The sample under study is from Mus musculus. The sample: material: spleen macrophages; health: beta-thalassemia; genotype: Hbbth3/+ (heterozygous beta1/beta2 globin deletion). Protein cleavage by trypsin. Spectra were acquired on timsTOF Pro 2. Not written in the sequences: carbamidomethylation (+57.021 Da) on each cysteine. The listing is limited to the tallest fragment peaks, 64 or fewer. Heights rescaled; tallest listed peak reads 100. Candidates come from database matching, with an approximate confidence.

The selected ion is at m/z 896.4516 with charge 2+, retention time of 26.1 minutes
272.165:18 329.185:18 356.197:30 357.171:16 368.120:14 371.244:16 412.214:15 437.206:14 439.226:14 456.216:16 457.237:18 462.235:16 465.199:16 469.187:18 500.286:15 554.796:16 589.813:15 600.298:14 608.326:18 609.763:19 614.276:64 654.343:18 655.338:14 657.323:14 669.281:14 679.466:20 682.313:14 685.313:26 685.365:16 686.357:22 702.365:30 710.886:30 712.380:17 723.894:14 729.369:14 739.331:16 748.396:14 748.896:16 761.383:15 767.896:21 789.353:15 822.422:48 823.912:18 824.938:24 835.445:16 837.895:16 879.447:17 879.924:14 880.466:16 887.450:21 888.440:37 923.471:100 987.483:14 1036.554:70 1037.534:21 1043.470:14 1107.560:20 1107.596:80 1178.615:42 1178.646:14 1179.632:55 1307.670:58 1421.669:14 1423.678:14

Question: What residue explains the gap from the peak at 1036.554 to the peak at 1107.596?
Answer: It works out to 71.042, which fits alanine (A) (residue mass 71.037).

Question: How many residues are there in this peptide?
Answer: The peptide is 17 residues long.

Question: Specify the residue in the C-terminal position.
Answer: R (arginine).

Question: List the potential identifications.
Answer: GAENLEAALTHNAEVPR
Match probability: 99%

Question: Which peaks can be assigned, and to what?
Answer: 371.244 (y3), 462.235 (y8 2+), 500.286 (y4), 589.813 (y11 2+), 614.276 (b6), 654.343 (y12 2+), 657.323 (a7), 685.313 (b7), 685.365 (y6), 702.365 (y13-NH3 2+), 710.886 (y13 2+), 739.331 (b8-NH3), 767.896 (y14 2+), 822.422 (y7), 823.912 (y15-NH3 2+), 887.450 (prec-H2O 2+), 923.471 (y8), 1036.554 (y9), 1107.560 (b11), 1107.596 (y10), 1178.615 (y11), 1307.670 (y12), 1421.669 (b14)